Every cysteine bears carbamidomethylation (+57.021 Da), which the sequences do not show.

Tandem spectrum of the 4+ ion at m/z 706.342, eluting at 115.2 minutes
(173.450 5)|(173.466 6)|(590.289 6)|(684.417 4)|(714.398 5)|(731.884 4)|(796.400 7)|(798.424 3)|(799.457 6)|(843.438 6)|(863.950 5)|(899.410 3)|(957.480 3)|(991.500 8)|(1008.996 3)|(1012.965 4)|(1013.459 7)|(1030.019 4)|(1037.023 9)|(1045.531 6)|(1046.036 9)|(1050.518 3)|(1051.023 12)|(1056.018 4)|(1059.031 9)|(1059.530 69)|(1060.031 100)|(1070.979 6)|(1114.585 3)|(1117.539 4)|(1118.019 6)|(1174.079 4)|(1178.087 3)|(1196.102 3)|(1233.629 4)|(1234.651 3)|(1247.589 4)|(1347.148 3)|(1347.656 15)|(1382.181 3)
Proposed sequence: ISNVPRDDISLRPDMYPCSLCWK [fairly confident]
Cleavages seen: 8 of 22 | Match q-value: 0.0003 | Order taken from the database: I1-R6, D8-S10, L11-D14, Y16-S19, C21-W22
Ions assigned: 590.29 z4, 1012.97 z16^2, 684.42 c6, 1114.59 c10, 798.42 c14^2, 863.95 c15^2 +M, 1117.54 c19^2, 1174.08 c20^2 +L, 1347.15 c22^2 +CW, 1013.46 z16^2+i

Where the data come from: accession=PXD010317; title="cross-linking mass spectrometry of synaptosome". Sample source (organism): Mus musculus. The sample: run type: fraction series; strain: C57BL/6; material: cerebellum; extract: synaptosome fraction; treatment: DSSO cross-linking; fraction: SCX fraction 18. Cleavage enzyme: trypsin. Recorded with ETD fragmentation (instrument: LTQ Orbitrap Elite).